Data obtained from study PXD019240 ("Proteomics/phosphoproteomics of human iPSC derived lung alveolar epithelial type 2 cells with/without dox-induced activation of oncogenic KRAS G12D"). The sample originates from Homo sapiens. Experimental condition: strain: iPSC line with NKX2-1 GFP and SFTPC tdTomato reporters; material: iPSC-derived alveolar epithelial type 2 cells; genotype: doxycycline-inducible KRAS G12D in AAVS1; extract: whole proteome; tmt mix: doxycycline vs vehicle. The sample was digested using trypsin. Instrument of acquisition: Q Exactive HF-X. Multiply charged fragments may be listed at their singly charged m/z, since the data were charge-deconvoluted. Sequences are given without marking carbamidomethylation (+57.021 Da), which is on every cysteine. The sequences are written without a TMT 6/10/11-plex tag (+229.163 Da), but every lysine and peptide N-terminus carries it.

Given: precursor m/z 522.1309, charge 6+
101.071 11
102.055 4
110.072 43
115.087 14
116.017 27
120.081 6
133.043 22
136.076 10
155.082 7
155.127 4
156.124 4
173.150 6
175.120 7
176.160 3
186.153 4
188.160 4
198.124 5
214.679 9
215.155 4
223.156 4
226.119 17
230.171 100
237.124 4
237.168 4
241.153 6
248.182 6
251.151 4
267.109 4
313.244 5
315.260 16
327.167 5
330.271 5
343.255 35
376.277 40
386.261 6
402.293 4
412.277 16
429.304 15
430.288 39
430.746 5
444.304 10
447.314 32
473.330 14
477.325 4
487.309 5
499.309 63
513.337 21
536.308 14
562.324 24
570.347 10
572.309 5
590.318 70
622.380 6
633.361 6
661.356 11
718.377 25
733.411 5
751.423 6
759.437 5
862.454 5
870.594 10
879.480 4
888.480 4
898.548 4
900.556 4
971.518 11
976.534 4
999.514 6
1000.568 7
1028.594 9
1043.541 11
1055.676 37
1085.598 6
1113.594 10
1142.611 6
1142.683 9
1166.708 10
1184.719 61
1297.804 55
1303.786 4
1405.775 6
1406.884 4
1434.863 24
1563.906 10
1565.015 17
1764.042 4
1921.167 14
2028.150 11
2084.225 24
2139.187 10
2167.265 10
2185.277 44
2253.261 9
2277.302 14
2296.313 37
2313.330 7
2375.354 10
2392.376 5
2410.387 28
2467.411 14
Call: ISCAGPQTYKEHLEGQKHK (99%)
Mods: only the fixed ones
Formula: C127[13C]16H231N33[15N]4O38S
Theoretical neutral mass: 3126.7420 Da
Precursor error: -0.1 ppm
Explained intensity: 66%
Bonds covered: 17 of 18
Species: Homo sapiens
Precursor neutral mass: 3126.742 Da
Stretches of unproven order: G15-Q16
Ions assigned:
- 101.07: imm. Q
- 102.06: imm. E
- 110.07: imm. H
- 133.04: imm. C(cam)
- 136.08: imm. Y
- 155.08: internal-GP
- 198.12: internal-PQ-28
- 223.16: internal-HL-28
- 226.12: internal-PQ
- 230.17: whole tag
- 251.15: internal-HL
- 267.11: internal-EH
- 315.26: a1
- 327.17: internal-PQT
- 343.26: b1
- 376.28: y1
- 402.29: a2
- 412.28: b2-18
- 430.29: b2
- 487.31: internal-KE
- 513.34: y2
- 562.32: a3
- 572.31: b3-18
- 590.32: b3
- 622.38: internal-TYK
- 633.36: a4
- 661.36: b4
- 718.38: b5
- 751.42: internal-TYKE
- 870.59: y3
- 976.53: internal-PQTYKE
- 1055.68: y5
- 1166.71: y6-18
- 1184.72: y6
- 1297.80: y7
- 1434.86: y8
- 1563.91: y9
- 1921.17: y10
- 2084.23: y11
- 2167.27: y12-18
- 2185.28: y12
- 2296.31: y13-17
- 2313.33: y13
- 2392.38: y14-18
- 2410.39: y14
- 2467.41: y15